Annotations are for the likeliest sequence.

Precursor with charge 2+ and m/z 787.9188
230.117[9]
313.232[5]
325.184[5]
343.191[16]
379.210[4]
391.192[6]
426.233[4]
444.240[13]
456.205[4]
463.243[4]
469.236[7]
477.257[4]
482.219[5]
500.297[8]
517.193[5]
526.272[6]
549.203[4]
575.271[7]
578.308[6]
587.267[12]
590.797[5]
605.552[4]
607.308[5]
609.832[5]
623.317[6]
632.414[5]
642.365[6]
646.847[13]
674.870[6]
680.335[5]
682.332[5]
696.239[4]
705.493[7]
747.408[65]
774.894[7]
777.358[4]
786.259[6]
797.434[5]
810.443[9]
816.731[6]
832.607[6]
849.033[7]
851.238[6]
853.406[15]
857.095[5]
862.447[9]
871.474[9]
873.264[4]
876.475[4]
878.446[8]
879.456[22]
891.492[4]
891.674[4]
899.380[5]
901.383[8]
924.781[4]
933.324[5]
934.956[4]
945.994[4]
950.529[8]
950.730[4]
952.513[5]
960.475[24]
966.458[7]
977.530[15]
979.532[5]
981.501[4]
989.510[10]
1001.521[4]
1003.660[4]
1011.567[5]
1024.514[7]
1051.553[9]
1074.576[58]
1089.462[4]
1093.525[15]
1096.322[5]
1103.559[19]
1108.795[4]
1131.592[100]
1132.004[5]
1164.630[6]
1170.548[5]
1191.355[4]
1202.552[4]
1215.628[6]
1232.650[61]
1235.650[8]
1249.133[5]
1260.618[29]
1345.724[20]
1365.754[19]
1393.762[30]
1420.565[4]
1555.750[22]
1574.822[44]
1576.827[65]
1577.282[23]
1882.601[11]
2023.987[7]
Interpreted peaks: y6 (747.408), y7 +M (878.446), y8 +V (977.530), y9 +P (1074.576), y10 +G (1131.592), y11 +T (1232.650), y12 +L (1345.724), b2 +TQ (230.117), b3 +L (343.191), b4 +T (444.240), b10 (1024.514), b13 +RNV (1393.762), y8-NH3 (960.475), y11-NH3 (1215.628), b3-H2O (325.184), b4-H2O (426.233), b7-NH3 (680.335), b8-H2O (810.443), a13 (1365.754), p (1574.822)
Candidate sequences:
* TQLTGPVMPVRNVY - 0.99
PTMs: none
Formula: C70H115N19O20S
Mass error: -3.6 ppm
Bonds covered: 9 of 13
Precursor neutral mass: 1573.823 Da

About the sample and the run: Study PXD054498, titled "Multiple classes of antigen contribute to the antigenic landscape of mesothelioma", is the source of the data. Sample origin: Homo sapiens. Sample details: material: pleural effusion cells; clinical group: epithelioid malignant pleural mesothelioma; extract: HLA class I peptides (W6/32 immunoprecipitation). The analysis was done without digesting the sample with a protease. Instrument = Bruker Daltonics timsTOF series.